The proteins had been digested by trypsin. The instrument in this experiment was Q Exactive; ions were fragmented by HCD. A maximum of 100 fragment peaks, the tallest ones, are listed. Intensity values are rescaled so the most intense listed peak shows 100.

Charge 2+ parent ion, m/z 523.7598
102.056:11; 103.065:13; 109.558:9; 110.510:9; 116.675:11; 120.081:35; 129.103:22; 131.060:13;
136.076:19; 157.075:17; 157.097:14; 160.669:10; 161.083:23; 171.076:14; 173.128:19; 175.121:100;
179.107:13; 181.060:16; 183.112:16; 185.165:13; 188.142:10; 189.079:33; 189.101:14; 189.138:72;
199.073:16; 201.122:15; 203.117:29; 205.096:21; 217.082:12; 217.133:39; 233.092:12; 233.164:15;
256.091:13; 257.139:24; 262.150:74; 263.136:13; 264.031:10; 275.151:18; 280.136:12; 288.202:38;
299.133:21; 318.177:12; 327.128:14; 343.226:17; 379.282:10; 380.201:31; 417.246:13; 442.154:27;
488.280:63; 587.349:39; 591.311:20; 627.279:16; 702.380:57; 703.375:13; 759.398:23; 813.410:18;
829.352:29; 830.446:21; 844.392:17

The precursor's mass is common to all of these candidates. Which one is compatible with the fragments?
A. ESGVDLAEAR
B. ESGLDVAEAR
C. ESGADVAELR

Select C (ESGADVAELR). b and y ions with a match: 3 for A, 3 for B and 8 for C.

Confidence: secure
Peaks accounted for: y1 175.12 | y2 288.20 | y3 417.25 | y4 488.28 | y5 587.35 | y6 702.38 | y8 830.45 | b2 217.08 | y8-NH3 813.41 | b2-H2O 199.07 | b3-H2O 256.09 | b4-H2O 327.13 | b5-H2O 442.15 | a1 102.06